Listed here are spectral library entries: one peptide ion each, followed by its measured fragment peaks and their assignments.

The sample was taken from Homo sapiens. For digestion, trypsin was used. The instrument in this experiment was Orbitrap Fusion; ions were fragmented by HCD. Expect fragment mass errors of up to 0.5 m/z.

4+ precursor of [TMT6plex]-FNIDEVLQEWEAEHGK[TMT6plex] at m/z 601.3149
187.2 15
230.2 17
242.2 12
245.1 12
285.9 15 y3^2
350.2 13
376.3 23 y1
377.2 12
385.9 20 y5^2
433.4 58 y2
441.5 11
445.2 13
450.3 11
451.2 13
462.4 13
473.4 16 b2-H2O
487.5 14
488.3 18
491.3 36 b2
525.4 14
556.7 12
565.7 15
570.5 37 y3
571.5 14 y3 13C
573.6 21
583.7 15
604.4 21 b3
608.2 15 y8^2
663.5 46
672.5 24
719.5 44 b4
720.5 17 b4 13C
728.7 36 y10^2
770.5 18 y5
820.6 14
848.6 100 b5
849.7 44 b5 13C
899.7 16 y6
947.7 46 b6
948.6 16 b6 13C
Match confidence: 0.99

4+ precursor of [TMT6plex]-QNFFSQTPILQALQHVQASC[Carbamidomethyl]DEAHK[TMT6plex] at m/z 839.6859
183.2 39
211.2 26
230.2 50
257.4 29 y2^2
313.2 28
376.4 89 y1
472.3 43 b2
513.5 58 y2
523.5 26
533.3 34
542.1 43
584.5 36 y3
619.5 100 b3
620.5 44 b3 13C
629.6 41
687.6 44 y10^2
688.6 26
756.2 71 y11^2
766.5 93 b4
767.6 40 b4 13C
811.8 35
835.6 34
853.6 48 b5
967.9 43
981.6 59 b6
982.7 46 b6 13C
1033.1 37
1038.7 30
1050.7 44
1065.7 26 b7-NH3
1075.7 34 y7
1082.7 80 b7
1083.7 72
1138.1 42
1138.9 31
1146.7 40 y8
1147.7 30 y8 13C
1274.8 28 y9 or b9-H2O
1275.7 27
1373.9 32 y10
Match confidence: 0.99

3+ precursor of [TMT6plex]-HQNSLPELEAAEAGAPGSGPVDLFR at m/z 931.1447
175.1 13 y1
227.2 25
230.2 21
340.1 34
348.9 9 b4^2
376.3 21
435.3 35 y3
469.3 18
495.6 11
518.6 24 b7^2
523.5 10
575.1 17 b8^2
609.5 10 b3
610.4 11
611.4 9
639.7 40 b9^2
674.8 10
675.6 14
696.5 15 b4
781.6 23 a5
791.6 14 b5-H2O
803.5 17 y7
809.6 100 b5
810.6 42
891.5 12
947.6 13 y9
948.7 13
1035.8 13 b7
1044.7 75 y10
1045.7 55 y10 13C
1046.8 10
1115.8 12 y11
1148.8 9 b8
1172.8 33 y12
1173.8 21 y12 13C
1243.8 15 y13
1244.9 9 y13 13C
1263.8 13
1277.9 10 b9
1278.9 9 b9 13C
Match confidence: 0.99

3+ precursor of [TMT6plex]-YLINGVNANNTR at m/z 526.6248
158.1 10
175.2 18 y1
226.1 13
230.2 30
359.4 8
365.3 7 a1
376.4 21
390.3 8 y3
393.4 32 b1
396.0 10
423.0 7
447.5 8
478.4 10 a2
487.4 10 y4-NH3
489.4 10
490.5 8
494.7 10
504.4 25 y4
505.3 15
506.4 88 b2
507.4 17 b2 13C
562.5 8
563.4 9
575.4 28 y5
584.5 10 y11-H2O^2
585.4 11
591.5 11 a3
619.5 54 b3
620.5 12 b3 13C
661.4 13
672.4 19 y6-NH3
688.7 9
689.5 100 y6
690.5 28 y6 13C
700.4 11
733.6 23 b4
790.6 73 b5
791.6 18 b5 13C
894.7 12
896.7 9
Match confidence: 0.99